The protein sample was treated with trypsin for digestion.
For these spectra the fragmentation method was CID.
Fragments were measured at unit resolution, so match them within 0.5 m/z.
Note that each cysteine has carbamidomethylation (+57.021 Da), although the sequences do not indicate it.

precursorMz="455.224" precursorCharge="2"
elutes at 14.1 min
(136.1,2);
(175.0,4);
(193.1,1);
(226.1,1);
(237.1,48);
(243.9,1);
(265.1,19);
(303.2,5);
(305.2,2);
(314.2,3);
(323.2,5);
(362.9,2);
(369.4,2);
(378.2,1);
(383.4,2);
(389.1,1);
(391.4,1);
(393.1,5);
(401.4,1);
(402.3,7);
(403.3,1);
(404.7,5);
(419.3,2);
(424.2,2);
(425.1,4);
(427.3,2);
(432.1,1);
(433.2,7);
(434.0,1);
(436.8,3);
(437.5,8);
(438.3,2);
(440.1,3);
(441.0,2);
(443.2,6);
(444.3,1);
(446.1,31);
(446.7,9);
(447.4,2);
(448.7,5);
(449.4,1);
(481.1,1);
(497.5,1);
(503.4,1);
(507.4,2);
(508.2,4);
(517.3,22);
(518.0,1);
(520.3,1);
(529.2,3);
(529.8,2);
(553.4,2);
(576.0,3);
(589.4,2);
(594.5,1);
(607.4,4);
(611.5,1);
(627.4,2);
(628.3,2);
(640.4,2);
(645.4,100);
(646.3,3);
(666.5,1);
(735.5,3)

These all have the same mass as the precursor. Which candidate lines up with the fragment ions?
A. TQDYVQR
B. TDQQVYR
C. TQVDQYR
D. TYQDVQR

It is D, TYQDVQR. Looking at matched b and y ions, we get 7 for A, 4 for B, 4 for C and 12 for D.

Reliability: 0.99
Peak assignments: [(175.0, "y(1)"), (237.1, "a(2)"), (265.1, "b(2)"), (303.2, "y(2)"), (323.2, "y(5)^2"), (393.1, "b(3)"), (402.3, "y(3)"), (403.3, "y(3) 13C"), (404.7, "y(6)^2"), (446.1, "p-H2O^2"), (508.2, "b(4)"), (517.3, "y(4)"), (607.4, "b(5)"), (628.3, "y(5)-NH3"), (645.4, "y(5)"), (646.3, "y(5) 13C"), (735.5, "b(6)")]